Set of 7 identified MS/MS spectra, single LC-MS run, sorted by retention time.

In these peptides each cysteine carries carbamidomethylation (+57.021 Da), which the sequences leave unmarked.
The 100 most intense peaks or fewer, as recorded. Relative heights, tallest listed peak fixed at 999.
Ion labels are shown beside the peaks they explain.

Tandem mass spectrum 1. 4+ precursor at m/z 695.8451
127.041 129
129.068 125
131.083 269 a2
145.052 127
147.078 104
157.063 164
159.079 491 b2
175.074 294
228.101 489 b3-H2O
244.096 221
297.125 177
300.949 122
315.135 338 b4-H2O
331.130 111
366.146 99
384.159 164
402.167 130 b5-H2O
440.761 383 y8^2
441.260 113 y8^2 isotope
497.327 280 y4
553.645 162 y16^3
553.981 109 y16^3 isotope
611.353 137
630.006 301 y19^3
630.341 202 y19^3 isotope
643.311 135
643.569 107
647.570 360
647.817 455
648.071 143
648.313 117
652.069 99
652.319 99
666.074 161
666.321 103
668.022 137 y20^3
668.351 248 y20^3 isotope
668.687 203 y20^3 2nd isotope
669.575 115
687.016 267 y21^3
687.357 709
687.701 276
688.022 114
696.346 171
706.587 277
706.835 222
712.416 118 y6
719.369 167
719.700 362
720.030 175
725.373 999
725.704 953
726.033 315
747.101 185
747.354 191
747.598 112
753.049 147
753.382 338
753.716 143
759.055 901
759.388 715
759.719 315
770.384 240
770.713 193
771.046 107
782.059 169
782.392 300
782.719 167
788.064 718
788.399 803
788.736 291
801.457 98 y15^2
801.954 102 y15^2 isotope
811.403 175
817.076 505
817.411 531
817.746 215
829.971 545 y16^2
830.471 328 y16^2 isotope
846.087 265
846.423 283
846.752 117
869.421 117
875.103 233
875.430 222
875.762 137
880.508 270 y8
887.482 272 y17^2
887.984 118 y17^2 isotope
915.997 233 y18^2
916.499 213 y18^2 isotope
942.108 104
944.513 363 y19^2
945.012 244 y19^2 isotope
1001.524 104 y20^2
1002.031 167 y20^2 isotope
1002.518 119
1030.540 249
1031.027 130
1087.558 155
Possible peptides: {"ASSSSSTNGNGGN(deam)GGGRPPKEPATNPPRK": "near certain"}

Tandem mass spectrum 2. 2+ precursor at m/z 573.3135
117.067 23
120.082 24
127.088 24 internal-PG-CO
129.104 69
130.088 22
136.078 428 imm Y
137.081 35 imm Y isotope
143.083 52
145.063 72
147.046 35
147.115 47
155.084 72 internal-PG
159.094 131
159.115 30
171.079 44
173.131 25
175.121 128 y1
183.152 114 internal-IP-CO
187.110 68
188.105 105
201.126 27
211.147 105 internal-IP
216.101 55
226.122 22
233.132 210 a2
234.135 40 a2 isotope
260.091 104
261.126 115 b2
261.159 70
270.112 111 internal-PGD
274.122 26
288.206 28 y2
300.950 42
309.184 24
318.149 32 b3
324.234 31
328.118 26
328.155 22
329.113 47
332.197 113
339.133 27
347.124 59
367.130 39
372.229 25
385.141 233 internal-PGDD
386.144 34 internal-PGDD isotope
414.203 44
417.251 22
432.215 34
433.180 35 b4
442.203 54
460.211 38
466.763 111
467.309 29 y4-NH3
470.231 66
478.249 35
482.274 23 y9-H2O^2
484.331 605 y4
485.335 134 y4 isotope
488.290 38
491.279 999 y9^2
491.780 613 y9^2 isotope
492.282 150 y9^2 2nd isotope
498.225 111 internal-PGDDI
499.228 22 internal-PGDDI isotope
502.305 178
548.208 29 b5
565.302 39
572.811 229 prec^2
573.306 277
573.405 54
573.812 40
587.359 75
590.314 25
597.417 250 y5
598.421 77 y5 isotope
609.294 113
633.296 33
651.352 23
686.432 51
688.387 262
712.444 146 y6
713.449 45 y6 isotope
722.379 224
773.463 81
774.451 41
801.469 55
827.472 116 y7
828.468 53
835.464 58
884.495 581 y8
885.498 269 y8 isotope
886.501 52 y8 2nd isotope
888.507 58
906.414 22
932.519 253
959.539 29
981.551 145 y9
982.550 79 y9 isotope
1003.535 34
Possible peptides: {"YPGDDIPVIR as its M+1 isotope": "near certain"}

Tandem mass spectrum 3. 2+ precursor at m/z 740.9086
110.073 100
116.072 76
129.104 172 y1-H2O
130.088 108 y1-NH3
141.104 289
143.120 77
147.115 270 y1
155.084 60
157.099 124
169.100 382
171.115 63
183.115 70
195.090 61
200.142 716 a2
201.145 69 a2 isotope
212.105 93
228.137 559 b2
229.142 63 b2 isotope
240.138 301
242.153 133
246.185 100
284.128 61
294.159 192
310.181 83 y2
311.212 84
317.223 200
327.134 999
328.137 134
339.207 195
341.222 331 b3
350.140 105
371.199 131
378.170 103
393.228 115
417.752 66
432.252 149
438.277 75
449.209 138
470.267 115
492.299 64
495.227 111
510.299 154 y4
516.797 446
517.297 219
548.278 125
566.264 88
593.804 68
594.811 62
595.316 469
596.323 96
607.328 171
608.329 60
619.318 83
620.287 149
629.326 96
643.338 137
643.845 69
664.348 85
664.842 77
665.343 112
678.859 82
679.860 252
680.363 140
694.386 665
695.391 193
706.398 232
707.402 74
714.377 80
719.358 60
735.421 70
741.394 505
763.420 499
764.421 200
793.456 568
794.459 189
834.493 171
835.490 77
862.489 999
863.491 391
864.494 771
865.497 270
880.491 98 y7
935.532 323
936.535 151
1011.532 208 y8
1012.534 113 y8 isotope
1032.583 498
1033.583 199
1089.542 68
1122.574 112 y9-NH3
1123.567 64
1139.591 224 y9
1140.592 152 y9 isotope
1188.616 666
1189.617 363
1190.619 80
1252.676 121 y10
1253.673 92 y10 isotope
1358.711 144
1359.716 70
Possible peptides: {"NLIQMEQISLYK as its M+1 isotope": "near certain"}

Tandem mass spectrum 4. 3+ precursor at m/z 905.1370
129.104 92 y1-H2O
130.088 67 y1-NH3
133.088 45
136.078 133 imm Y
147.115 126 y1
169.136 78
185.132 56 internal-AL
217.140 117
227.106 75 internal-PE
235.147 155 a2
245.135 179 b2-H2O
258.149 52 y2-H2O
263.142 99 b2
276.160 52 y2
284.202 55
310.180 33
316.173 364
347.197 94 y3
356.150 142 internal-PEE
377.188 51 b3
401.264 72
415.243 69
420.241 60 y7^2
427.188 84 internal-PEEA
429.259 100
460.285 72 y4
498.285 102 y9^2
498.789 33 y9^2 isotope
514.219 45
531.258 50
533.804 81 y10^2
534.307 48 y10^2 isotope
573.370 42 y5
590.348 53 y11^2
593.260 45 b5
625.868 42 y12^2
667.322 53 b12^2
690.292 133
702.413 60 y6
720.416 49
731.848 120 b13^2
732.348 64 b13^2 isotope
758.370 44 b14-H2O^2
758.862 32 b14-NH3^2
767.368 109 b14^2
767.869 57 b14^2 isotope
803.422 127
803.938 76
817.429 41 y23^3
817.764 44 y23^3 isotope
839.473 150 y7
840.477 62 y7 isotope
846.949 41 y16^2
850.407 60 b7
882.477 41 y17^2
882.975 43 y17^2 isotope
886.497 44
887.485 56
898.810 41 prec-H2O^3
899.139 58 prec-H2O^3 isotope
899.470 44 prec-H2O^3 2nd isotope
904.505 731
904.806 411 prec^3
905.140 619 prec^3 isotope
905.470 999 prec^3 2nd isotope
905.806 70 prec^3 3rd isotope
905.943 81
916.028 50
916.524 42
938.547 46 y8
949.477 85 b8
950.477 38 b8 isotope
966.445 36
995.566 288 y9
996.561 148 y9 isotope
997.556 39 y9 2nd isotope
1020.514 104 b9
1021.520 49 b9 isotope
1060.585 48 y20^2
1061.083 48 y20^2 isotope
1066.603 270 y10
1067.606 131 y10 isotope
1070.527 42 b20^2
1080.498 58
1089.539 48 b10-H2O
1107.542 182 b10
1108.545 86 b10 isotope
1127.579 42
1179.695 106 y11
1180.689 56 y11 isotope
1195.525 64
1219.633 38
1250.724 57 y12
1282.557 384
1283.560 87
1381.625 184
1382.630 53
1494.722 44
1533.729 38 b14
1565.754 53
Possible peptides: {"YVNSEKEVASPEEALAGVHEILAEK as its M+1 isotope": "near certain"}

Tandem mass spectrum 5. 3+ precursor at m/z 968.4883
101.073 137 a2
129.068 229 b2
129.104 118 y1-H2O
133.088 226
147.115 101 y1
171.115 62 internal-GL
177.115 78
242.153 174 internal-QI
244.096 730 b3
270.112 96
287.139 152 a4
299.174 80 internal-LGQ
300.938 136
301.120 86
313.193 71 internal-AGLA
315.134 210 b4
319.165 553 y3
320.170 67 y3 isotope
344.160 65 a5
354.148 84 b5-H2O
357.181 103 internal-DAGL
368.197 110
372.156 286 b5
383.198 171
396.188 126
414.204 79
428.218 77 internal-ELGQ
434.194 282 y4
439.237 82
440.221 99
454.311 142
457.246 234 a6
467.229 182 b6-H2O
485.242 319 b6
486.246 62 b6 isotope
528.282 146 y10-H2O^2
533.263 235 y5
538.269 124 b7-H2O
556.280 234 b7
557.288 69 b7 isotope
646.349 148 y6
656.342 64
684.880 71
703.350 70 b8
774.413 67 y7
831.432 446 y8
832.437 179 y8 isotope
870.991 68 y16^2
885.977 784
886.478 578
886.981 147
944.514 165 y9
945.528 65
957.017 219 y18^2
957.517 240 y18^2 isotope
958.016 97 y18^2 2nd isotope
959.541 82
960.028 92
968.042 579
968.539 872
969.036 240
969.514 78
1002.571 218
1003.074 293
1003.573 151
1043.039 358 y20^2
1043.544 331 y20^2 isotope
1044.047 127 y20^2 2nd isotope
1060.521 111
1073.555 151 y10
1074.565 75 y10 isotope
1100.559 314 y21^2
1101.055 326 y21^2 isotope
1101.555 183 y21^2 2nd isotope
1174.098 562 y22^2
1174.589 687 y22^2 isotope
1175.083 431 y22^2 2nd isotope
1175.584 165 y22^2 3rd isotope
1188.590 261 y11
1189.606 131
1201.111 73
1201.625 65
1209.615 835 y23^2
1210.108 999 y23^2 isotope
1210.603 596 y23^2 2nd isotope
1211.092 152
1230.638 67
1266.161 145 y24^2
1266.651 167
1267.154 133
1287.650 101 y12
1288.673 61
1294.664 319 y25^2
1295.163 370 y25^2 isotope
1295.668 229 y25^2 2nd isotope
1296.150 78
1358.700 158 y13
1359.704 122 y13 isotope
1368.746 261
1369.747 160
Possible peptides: {"GADAGLAFDGDGDRIIAVDELGQIVDGDK as its M+1 isotope": "near certain"}

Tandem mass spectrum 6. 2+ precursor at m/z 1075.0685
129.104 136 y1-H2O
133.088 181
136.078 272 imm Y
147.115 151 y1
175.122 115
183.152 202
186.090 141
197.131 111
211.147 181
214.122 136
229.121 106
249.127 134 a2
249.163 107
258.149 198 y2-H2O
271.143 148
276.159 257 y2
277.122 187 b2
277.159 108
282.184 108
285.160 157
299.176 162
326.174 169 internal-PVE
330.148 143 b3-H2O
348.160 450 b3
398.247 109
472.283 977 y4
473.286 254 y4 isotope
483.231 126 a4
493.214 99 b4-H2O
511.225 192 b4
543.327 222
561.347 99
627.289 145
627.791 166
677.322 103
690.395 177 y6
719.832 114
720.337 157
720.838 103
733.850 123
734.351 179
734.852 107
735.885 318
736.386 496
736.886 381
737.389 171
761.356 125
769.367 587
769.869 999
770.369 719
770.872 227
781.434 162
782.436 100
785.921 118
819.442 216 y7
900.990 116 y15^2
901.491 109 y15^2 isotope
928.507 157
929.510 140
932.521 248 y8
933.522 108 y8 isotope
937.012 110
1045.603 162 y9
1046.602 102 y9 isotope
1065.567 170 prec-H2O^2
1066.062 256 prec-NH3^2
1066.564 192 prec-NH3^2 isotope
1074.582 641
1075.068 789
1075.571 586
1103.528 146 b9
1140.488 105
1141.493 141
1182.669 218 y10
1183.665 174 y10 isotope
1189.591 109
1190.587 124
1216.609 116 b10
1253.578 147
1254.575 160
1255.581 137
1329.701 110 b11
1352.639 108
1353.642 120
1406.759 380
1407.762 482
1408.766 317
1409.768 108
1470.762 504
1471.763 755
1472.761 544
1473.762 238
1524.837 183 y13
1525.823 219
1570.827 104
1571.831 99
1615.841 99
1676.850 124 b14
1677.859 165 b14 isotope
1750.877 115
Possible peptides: {"EFAYINDLHILEFAPVEK as its M+1 isotope": "near certain"}

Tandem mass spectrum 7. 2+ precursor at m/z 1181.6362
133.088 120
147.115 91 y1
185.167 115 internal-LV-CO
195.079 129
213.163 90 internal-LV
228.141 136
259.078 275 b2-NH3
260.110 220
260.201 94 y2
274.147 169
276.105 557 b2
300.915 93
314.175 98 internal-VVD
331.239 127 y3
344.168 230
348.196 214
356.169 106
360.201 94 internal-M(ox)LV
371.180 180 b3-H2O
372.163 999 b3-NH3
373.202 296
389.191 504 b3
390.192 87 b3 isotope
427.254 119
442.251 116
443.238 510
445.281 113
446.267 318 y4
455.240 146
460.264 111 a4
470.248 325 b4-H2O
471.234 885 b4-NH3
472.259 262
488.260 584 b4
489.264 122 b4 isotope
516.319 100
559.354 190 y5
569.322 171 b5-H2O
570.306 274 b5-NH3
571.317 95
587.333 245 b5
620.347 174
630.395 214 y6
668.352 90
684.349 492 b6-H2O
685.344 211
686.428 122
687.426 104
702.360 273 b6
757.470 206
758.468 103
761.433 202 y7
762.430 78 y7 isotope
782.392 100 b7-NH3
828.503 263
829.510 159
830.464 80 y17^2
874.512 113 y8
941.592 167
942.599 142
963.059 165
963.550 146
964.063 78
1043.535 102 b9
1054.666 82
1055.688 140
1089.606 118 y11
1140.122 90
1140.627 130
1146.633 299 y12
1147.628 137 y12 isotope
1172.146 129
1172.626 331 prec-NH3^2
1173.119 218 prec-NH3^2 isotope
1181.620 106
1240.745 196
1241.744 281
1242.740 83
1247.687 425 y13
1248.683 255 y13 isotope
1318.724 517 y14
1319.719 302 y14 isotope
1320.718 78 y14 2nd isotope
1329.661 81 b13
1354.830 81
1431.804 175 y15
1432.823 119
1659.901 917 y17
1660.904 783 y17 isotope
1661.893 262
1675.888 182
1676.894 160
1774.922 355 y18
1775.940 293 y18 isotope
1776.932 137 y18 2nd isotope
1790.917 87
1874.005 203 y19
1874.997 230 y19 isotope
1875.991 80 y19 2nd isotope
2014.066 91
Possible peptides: {"QM(ox)LVVDPMLATGGSAIMAIDALK as its M+1 isotope": "near certain"}

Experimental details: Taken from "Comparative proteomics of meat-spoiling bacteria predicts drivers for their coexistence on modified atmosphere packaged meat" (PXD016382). Sample details: material: bacterial cells; medium: meat simulation medium; time: exponential growth phase. Protein cleavage by trypsin. The peptide ions were fragmented by HCD; the mass spectrometer was Q Exactive HF-X.